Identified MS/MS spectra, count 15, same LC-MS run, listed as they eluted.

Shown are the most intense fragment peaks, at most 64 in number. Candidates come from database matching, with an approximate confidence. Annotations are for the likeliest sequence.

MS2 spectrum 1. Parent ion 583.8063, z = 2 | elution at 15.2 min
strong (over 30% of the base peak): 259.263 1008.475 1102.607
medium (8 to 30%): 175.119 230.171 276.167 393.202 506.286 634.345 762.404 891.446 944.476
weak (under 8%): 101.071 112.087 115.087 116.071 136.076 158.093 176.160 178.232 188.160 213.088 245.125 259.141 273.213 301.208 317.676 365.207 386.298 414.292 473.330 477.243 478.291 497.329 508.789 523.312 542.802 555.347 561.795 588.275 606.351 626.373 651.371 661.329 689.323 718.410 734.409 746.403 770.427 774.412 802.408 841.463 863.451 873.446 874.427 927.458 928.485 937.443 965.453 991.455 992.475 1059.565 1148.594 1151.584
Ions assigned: 175.12 = y1+ +R | 477.24 = y5+ | 301.21 = b1+ +[+229.1629]-A | 414.29 = b2+ +I | 158.09 = y1-NH3+ | 245.13 = y2-NH3+ | 588.28 = y6-H2O+ | 689.32 = y7-CH4SO+ | 802.41 = y8-CH4SO+ | 497.33 = b3-CH4SO+ | 626.37 = b4-CH4SO+ | 770.43 = b6-CH4SO+ | 841.46 = b7-CH4SO+ | 273.21 = a1+ | 386.30 = a2+ | 112.09 = imm. R-NH3 | 230.17 = cleaved tag
Call: [+229.1629]-AIM[+15.9949]ESGASR - 90%

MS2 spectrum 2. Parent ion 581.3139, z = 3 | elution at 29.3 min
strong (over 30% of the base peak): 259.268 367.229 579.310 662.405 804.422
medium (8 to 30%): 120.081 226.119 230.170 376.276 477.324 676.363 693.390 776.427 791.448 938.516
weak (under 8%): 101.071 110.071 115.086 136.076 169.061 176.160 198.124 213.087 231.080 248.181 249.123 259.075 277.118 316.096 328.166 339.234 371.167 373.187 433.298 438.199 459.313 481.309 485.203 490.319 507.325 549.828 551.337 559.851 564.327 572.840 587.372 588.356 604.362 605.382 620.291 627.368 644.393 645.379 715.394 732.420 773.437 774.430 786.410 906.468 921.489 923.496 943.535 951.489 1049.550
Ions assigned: 376.28 = y1+ +K[+229.1629] | 477.32 = y2+ +T | 605.38 = y3+ +Q | 662.41 = y4+ +G | 791.45 = y5+ +E | 938.52 = y6+ +F | 367.23 = b1+ +[+229.1629]-H | 579.31 = b3+ +PD | 676.36 = b4+ +P | 804.42 = b5+ +Q | 951.49 = b6+ +F | 459.31 = y2-H2O+ | 587.37 = y3-H2O+ | 588.36 = y3-NH3+ | 644.39 = y4-H2O+ | 645.38 = y4-NH3+ | 773.44 = y5-H2O+ | 921.49 = y6-NH3+ | 1049.55 = y7-NH3+ | 786.41 = b5-H2O+ | 339.23 = a1+ | 776.43 = a5+ | 923.50 = a6+ | 198.12 = internal-PQ-CO | 213.09 = internal-PD | 226.12 = internal-PQ | 249.12 = internal-FE-CO | 277.12 = internal-FE | 373.19 = internal-PQF | 438.20 = internal-PDPQ | 101.07 = imm. Q | 110.07 = imm. H | 120.08 = imm. F | 230.17 = cleaved tag
Call: [+229.1629]-HPDPQFEGQTK[+229.1629] - 99%

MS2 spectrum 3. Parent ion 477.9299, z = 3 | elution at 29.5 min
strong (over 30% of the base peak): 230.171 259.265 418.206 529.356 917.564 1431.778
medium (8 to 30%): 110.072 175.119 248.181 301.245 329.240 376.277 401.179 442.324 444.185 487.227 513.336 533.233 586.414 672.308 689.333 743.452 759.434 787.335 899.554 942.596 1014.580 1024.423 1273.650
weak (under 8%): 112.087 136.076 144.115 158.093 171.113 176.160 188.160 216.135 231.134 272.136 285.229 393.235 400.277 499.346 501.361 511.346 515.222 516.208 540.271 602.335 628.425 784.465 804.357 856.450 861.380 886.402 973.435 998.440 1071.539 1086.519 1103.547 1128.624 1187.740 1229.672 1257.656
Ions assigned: 175.12 = y1+ +R | 418.21 = y3+ +NE | 533.23 = y4+ +D | 689.33 = y5+ +R | 804.36 = y6+ +D | 1103.55 = y9+ +LSV | 329.24 = b1+ +[+229.1629]-V | 442.32 = b2+ +L | 529.36 = b3+ +S | 628.43 = b4+ +V | 743.45 = b5+ +D | 899.55 = b6+ +R | 1014.58 = b7+ +D | 1128.62 = b8+ +N | 1257.66 = b9+ +E | 158.09 = y1-NH3+ | 401.18 = y3-NH3+ | 515.22 = y4-H2O+ | 516.21 = y4-NH3+ | 672.31 = y5-NH3+ | 787.34 = y6-NH3+ | 886.40 = y7-NH3+ | 973.44 = y8-NH3+ | 1086.52 = y9-NH3+ | 511.35 = b3-H2O+ | 301.25 = a1+ | 501.36 = a3+ | 1229.67 = a9+ | 1431.78 = p+ | 272.14 = internal-DR | 112.09 = imm. R-NH3 | 230.17 = cleaved tag
Call: [+229.1629]-VLSVDRDNER - 99%

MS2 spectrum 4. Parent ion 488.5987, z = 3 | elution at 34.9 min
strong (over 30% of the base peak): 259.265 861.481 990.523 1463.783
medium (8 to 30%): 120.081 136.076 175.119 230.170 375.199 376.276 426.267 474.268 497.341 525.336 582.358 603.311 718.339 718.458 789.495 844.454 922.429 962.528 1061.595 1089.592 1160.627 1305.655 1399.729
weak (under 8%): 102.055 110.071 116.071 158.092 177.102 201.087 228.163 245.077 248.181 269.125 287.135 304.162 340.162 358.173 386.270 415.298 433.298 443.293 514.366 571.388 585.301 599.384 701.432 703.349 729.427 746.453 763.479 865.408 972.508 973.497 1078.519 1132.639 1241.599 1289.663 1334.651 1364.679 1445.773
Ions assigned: 175.12 = y1+ +R | 304.16 = y2+ +E | 375.20 = y3+ +A | 474.27 = y4+ +V | 603.31 = y5+ +E | 718.34 = y6+ +D | 865.41 = y7+ +F | 922.43 = y8+ +G | 1078.52 = y10+ +GV | 386.27 = b1+ +[+229.1629]-R | 443.29 = b2+ +G | 599.38 = b4+ +VG | 746.45 = b5+ +F | 861.48 = b6+ +D | 990.52 = b7+ +E | 1089.59 = b8+ +V | 1160.63 = b9+ +A | 1289.66 = b10+ +E | 158.09 = y1-NH3+ | 287.14 = y2-NH3+ | 358.17 = y3-NH3+ | 585.30 = y5-H2O+ | 426.27 = b2-NH3+ | 525.34 = b3-NH3+ | 582.36 = b4-NH3+ | 729.43 = b5-NH3+ | 844.45 = b6-NH3+ | 972.51 = b7-H2O+ | 973.50 = b7-NH3+ | 415.30 = a2+ | 514.37 = a3+ | 571.39 = a4+ | 718.46 = a5+ | 962.53 = a7+ | 1061.60 = a8+ | 1132.64 = a9+ | 1463.78 = p+ | 201.09 = internal-AE | 245.08 = internal-DE | 102.06 = imm. E | 120.08 = imm. F | 230.17 = cleaved tag
Call: [+229.1629]-RGVGFDEVAER - 99%

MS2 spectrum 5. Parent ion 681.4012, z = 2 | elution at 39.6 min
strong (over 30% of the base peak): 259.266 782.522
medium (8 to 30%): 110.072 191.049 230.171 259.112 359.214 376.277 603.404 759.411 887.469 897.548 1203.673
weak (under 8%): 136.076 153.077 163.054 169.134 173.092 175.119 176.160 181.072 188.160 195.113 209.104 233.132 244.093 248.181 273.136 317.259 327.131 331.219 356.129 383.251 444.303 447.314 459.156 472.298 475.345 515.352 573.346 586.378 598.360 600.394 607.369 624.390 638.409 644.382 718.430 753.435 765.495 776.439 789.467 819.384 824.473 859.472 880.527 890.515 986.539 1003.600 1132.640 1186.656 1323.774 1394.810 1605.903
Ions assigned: 376.28 = y1+ +K[+229.1629] | 475.35 = y2+ +V | 603.40 = y3+ +Q | 718.43 = y4+ +D | 789.47 = y5+ +A | 890.52 = y6+ +T | 1003.60 = y7+ +L | 359.21 = b1+ +[+229.1629]-E | 472.30 = b2+ +L | 573.35 = b3+ +T | 644.38 = b4+ +A | 759.41 = b5+ +D | 887.47 = b6+ +Q | 986.54 = b7+ +V | 586.38 = y3-NH3+ | 331.22 = a1+ | 444.30 = a2+ | 859.47 = a6+ | 230.17 = cleaved tag
Call: [+229.1629]-ELTADQVK[+229.1629] - 90%

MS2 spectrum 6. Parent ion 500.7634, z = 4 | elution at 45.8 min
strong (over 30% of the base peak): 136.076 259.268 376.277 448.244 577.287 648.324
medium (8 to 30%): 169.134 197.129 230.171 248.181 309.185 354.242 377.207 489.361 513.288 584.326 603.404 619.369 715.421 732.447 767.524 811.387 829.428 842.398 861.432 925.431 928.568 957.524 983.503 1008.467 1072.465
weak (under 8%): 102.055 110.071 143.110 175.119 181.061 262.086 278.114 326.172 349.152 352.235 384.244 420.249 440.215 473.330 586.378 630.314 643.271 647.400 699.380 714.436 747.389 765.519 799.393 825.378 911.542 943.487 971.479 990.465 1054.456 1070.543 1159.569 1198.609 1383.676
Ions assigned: 376.28 = y1+ +K[+229.1629] | 489.36 = y2+ +I | 603.40 = y3+ +N | 732.45 = y4+ +E | 928.57 = y6+ +PV | 377.21 = b1+ +[+229.1629]-M[+15.9949] | 448.24 = b2+ +A | 577.29 = b3+ +E | 648.32 = b4+ +A | 811.39 = b5+ +Y | 925.43 = b6+ +N | 1072.47 = b7+ +M[+15.9949] | 586.38 = y3-NH3+ | 714.44 = y4-H2O+ | 715.42 = y4-NH3+ | 911.54 = y6-NH3+ | 384.24 = b2-CH4SO+ | 513.29 = b3-CH4SO+ | 584.33 = b4-CH4SO+ | 630.31 = b4-H2O+ | 747.39 = b5-CH4SO+ | 861.43 = b6-CH4SO+ | 1008.47 = b7-CH4SO+ | 1054.46 = b7-H2O+ | 420.25 = a2+ | 169.13 = internal-PV-CO | 197.13 = internal-PV | 262.09 = internal-NM[+15.9949] | 278.11 = internal-YN | 326.17 = internal-PVE | 349.15 = internal-AYN | 440.22 = internal-PVEN | 102.06 = imm. E | 136.08 = imm. Y | 230.17 = cleaved tag
Call: [+229.1629]-M[+15.9949]AEAYNM[+15.9949]PVENIK[+229.1629] - 99%

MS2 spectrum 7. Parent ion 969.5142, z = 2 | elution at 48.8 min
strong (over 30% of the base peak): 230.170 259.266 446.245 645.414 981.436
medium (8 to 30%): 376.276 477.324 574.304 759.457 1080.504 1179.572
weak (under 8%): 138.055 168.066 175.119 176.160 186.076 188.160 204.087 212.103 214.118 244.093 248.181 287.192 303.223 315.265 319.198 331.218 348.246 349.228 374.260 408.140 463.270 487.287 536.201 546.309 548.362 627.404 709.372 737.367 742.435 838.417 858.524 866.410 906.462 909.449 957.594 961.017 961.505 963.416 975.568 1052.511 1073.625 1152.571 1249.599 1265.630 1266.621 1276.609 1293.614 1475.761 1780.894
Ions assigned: 376.28 = y1+ +K[+229.1629] | 477.32 = y2+ +T | 548.36 = y3+ +A | 645.41 = y4+ +P | 759.46 = y5+ +N | 858.52 = y6+ +V | 957.59 = y7+ +V | 331.22 = b1+ +[+229.1629]-T | 446.25 = b2+ +D | 574.30 = b3+ +Q | 737.37 = b4+ +Y | 866.41 = b5+ +E | 981.44 = b6+ +D | 1080.50 = b7+ +V | 1179.57 = b8+ +V | 1293.61 = b9+ +N | 627.40 = y4-H2O+ | 742.44 = y5-NH3+ | 1475.76 = y11-NH3+ | 303.22 = a1+ | 546.31 = a3+ | 709.37 = a4+ | 838.42 = a5+ | 1052.51 = a7+ | 1265.63 = a9+ | 212.10 = internal-NP | 214.12 = internal-VN | 244.09 = internal-DQ | 408.14 = internal-YED | 536.20 = internal-DQYE | 230.17 = cleaved tag
Call: [+229.1629]-TDQYEDVVNPATK[+229.1629] - 99%

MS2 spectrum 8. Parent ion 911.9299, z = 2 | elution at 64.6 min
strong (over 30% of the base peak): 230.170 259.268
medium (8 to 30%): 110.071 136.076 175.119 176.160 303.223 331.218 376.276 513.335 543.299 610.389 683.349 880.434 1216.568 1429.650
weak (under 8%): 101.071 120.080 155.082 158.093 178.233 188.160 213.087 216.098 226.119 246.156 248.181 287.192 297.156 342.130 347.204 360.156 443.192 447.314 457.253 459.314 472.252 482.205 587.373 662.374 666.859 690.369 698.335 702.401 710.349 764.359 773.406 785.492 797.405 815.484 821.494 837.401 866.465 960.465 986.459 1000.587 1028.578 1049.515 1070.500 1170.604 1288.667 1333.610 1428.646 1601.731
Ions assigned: 175.12 = y1+ +R | 246.16 = y2+ +A | 347.20 = y3+ +T | 710.35 = y6+ +YAE | 986.46 = y8+ +FE | 331.22 = b1+ +[+229.1629]-T | 543.30 = b3+ +PD | 690.37 = b4+ +F | 837.40 = b5+ +M[+15.9949] | 158.09 = y1-NH3+ | 1216.57 = y10-CH4SO+ | 1428.65 = y12-CH4SO+ | 773.41 = b5-CH4SO+ | 1049.52 = b7-CH4SO+ | 303.22 = a1+ | 662.37 = a4+ | 120.08 = imm. F | 136.08 = imm. Y | 230.17 = cleaved tag | 1429.65 = y12-CH4SO+ isotope
Call: [+229.1629]-TPDFM[+15.9949]FEYAETAR - 99%

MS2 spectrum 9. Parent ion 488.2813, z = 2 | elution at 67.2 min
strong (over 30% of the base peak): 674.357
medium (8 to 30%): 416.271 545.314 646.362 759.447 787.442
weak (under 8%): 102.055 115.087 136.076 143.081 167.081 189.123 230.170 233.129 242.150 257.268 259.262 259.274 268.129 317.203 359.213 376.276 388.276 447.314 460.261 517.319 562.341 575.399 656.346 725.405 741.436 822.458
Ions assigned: 189.12 = y2+ +LG | 317.20 = b1+ +[+229.1629]-S | 416.27 = b2+ +V | 545.31 = b3+ +E | 674.36 = b4+ +E | 787.44 = b5+ +L | 656.35 = b4-H2O+ | 388.28 = a2+ | 517.32 = a3+ | 646.36 = a4+ | 759.45 = a5+ | 102.06 = imm. E | 230.17 = cleaved tag
Call: [+229.1629]-SVEELLG - 95%

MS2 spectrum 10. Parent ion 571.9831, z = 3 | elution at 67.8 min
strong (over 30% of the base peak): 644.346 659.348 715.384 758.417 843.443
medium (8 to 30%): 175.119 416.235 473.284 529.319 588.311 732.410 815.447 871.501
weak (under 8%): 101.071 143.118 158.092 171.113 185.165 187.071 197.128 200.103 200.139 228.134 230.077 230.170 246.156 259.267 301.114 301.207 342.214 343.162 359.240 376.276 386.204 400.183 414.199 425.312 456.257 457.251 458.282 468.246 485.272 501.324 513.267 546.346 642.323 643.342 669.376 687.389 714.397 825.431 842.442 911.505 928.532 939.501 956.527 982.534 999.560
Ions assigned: 175.12 = y1+ +R | 246.16 = y2+ +A | 359.24 = y3+ +I | 473.28 = y4+ +N | 588.31 = y5+ +D | 659.35 = y6+ +A | 758.42 = y7+ +V | 871.50 = y8+ +L | 999.56 = y9+ +Q | 301.21 = b1+ +[+229.1629]-A | 416.24 = b2+ +D | 529.32 = b3+ +L | 644.35 = b4+ +D | 715.38 = b5+ +A | 843.44 = b6+ +Q | 956.53 = b7+ +L | 158.09 = y1-NH3+ | 342.21 = y3-NH3+ | 456.26 = y4-NH3+ | 642.32 = y6-NH3+ | 982.53 = y9-NH3+ | 825.43 = b6-H2O+ | 939.50 = b7-NH3+ | 501.32 = a3+ | 687.39 = a5+ | 815.45 = a6+ | 928.53 = a7+ | 143.12 = internal-VA-CO | 171.11 = internal-VA | 187.07 = internal-DA | 200.10 = internal-AQ | 200.14 = internal-NI-CO | 228.13 = internal-NI | 230.08 = internal-DN | 301.11 = internal-ADN | 343.16 = internal-DNI | 400.18 = internal-VADN | 414.20 = internal-ADNI | 101.07 = imm. Q | 230.17 = cleaved tag
Call: [+229.1629]-ADLDAQLVADNIAR - 99%

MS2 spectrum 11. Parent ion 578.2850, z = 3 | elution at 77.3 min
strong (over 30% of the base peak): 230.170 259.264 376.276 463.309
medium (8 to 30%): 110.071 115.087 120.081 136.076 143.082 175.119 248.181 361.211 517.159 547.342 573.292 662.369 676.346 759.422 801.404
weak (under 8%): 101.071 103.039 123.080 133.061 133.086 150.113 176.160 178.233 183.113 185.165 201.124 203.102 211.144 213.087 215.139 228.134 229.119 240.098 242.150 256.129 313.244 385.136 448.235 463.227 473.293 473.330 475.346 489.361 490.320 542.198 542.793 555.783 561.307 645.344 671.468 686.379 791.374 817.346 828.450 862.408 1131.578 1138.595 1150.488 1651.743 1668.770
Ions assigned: 175.12 = y1+ +R | 448.24 = y4+ +AAM | 676.35 = y6+ +VE | 791.37 = y7+ +D | 862.41 = y8+ +A | 361.21 = b1+ +[+229.1629]-M | 573.29 = b3+ +PD | 686.38 = b4+ +L | 230.17 = cleaved tag
Call: [+229.1629]-MPDLNAADVEAAMR - 90%

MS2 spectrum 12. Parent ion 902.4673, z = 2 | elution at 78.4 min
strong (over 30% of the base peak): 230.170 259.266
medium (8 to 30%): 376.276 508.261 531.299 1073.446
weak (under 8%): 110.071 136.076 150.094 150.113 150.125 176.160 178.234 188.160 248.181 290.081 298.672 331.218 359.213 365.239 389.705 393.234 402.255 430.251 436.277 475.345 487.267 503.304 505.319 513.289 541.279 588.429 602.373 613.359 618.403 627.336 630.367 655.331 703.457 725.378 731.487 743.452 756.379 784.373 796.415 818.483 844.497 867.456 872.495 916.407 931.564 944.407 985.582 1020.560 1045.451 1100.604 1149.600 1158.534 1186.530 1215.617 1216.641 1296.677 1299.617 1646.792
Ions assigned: 376.28 = y1+ +K[+229.1629] | 505.32 = y2+ +E | 618.40 = y3+ +L | 731.49 = y4+ +I | 1020.56 = y6+ +C[+57.0215]E | 1149.60 = y7+ +E | 1296.68 = y8+ +F | 393.23 = b1+ +[+229.1629]-Y | 508.26 = b2+ +D | 655.33 = b3+ +F | 784.37 = b4+ +E | 944.41 = b5+ +C[+57.0215] | 1073.45 = b6+ +E | 1186.53 = b7+ +I | 1299.62 = b8+ +L | 365.24 = a1+ | 627.34 = a3+ | 756.38 = a4+ | 916.41 = a5+ | 1045.45 = a6+ | 1158.53 = a7+ | 136.08 = imm. Y | 230.17 = cleaved tag
Call: [+229.1629]-YDFEC[+57.0215]EILEK[+229.1629] - 99%

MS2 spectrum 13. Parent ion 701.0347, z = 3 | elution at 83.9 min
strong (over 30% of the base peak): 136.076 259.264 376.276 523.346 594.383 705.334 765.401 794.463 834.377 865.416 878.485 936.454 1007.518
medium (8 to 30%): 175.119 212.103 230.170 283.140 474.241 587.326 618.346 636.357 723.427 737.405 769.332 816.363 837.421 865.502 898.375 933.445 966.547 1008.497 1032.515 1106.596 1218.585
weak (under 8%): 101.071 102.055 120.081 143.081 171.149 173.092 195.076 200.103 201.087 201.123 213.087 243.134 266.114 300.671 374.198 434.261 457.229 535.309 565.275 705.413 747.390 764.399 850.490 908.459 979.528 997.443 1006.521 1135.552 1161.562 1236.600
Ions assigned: 376.28 = y1+ +K[+229.1629] | 523.35 = y2+ +F | 594.38 = y3+ +A | 723.43 = y4+ +E | 794.46 = y5+ +A | 865.50 = y6+ +A | 966.55 = y7+ +T | 474.24 = b2+ +[+229.1629]-ED | 587.33 = b3+ +I | 865.42 = b5+ +DY | 936.45 = b6+ +A | 1135.55 = b8+ +AQ | 1236.60 = b9+ +T | 705.41 = y4-H2O+ | 1218.59 = b9-H2O+ | 837.42 = a5+ | 908.46 = a6+ | 143.08 = internal-AA | 173.09 = internal-TA | 200.10 = internal-AQ | 201.09 = internal-AE | 101.07 = imm. Q | 102.06 = imm. E | 120.08 = imm. F | 136.08 = imm. Y | 230.17 = cleaved tag
Call: [+229.1629]-EDIDYAAQTAAEAFK[+229.1629] - 99%
Probably co-isolated: [+229.1629]-GFTTELEVVEGM[+15.9949]QFDR, charge 3, m/z 701.68; its peaks: 175.12 = y1+ | 434.26 = b2+ | 535.31 = b3+ | 565.28 = y4+ | 636.36 = b4+ | 765.40 = b5+ | 769.33 = y6+ | 878.49 = b6+ | 898.38 = y7+ | 997.44 = y8+ | 1106.60 = b8+

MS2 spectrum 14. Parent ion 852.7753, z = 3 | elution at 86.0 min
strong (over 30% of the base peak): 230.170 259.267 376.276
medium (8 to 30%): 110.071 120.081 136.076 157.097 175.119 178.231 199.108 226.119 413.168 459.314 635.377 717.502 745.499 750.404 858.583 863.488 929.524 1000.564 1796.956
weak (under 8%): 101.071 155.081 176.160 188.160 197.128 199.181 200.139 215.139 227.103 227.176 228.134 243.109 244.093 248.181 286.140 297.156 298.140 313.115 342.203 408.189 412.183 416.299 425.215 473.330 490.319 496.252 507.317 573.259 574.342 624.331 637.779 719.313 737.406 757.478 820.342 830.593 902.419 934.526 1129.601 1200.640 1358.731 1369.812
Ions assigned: 376.28 = y1+ +K[+229.1629] | 507.32 = y2+ +M | 635.38 = y3+ +Q | 750.40 = y4+ +D | 863.49 = y5+ +I | 934.53 = y6+ +A | 1358.73 = y11+ | 101.07 = imm. Q | 230.17 = cleaved tag
Call: [+42.0106]-ANQNSSNDLLVPGAAQAIDQMK[+229.1629] - 90%

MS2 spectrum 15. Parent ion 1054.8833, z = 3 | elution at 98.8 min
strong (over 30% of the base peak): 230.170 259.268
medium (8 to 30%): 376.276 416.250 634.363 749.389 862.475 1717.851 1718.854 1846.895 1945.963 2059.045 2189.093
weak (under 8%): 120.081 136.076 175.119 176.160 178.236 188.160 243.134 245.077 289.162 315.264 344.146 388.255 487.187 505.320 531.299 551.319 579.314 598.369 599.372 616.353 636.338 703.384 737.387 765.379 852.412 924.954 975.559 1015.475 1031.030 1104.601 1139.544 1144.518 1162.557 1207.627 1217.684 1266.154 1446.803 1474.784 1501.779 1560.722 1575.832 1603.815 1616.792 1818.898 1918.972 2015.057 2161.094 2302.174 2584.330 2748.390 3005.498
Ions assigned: 376.28 = y1+ +K[+229.1629] | 505.32 = y2+ +E | 634.36 = y3+ +E | 749.39 = y4+ +D | 862.48 = y5+ +I | 975.56 = y6+ +I | 1104.60 = y7+ +E | 1217.68 = y8+ +L | 2584.33 = y18+ | 416.25 = b1+ +[+229.1629]-W | 579.31 = b2+ +Y | 636.34 = b3+ +G | 765.38 = b4+ +E | 852.41 = b5+ +S | 1015.48 = b6+ +Y | 1144.52 = b7+ +E | 1501.78 = b8+ +K[+229.1629] | 1717.85 = b10+ +TD | 1846.90 = b11+ +E | 1945.96 = b12+ +V | 2059.05 = b13+ +L | 1207.63 = b16++ +EII | 616.35 = y3-H2O+ | 388.26 = a1+ | 551.32 = a2+ | 737.39 = a4+ | 1818.90 = a11+ | 344.15 = internal-DEV | 703.38 = internal-EK[+229.1629]TD | 136.08 = imm. Y | 230.17 = cleaved tag | 1718.85 = b10+ isotope
Call: [+229.1629]-WYGESYEK[+229.1629]TDEVLEIIDEEK[+229.1629] - 99%

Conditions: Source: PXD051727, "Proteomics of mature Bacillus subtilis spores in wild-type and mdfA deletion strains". Derived from Bacillus subtilis PY79. The enzyme used for digestion was trypsin. MS/MS acquired on Orbitrap Fusion.